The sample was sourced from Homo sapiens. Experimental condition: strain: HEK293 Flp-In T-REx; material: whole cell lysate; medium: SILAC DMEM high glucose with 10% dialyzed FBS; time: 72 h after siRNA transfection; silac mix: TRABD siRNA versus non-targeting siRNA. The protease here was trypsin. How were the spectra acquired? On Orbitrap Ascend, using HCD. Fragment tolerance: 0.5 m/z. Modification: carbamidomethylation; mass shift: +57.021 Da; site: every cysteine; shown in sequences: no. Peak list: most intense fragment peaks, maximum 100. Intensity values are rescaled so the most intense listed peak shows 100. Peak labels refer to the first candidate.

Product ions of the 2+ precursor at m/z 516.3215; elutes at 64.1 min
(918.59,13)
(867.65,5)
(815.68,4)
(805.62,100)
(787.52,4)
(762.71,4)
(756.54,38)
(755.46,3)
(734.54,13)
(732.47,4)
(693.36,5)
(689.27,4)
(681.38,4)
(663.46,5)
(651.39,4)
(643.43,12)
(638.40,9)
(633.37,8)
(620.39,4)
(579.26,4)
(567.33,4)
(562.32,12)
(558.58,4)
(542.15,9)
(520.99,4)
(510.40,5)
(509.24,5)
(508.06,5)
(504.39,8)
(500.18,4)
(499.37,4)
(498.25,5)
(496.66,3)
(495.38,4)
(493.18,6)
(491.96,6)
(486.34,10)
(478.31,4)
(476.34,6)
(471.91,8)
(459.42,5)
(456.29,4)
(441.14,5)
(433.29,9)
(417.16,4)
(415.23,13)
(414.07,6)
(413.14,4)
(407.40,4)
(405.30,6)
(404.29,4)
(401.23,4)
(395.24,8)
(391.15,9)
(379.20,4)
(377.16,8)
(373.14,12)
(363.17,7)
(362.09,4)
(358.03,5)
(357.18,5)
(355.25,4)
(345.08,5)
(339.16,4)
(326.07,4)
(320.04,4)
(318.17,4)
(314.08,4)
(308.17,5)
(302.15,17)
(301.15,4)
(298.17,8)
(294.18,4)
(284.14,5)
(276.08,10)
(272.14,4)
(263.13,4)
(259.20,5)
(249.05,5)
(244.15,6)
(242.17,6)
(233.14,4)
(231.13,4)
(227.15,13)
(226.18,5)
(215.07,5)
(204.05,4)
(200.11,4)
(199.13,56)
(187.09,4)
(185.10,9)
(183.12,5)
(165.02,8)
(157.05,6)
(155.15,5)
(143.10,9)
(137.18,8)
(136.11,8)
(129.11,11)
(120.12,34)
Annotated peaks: 155.15 = y1 +K(+8.01), 302.15 = y2 +F, 415.23 = y3 +L, 562.32 = y4 +F, 663.46 = y5 +T, 734.54 = y6 +A, 805.62 = y7 +A, 918.59 = y8 +I, 227.15 = b2 +II, 298.17 = b3 +A, 284.14 = y2-H2O, 199.13 = a2, 120.12 = Imm-F
Sequence: IIAATFLFK(+8.01), 0.99
PTMs: a heavy SILAC label on K9
Chemical formula: C46[13C]6H82N8[15N]2O11
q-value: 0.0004
Protein's organism: Homo sapiens
Measured neutral mass: 1030.628 Da
Residues the ladder does not order: none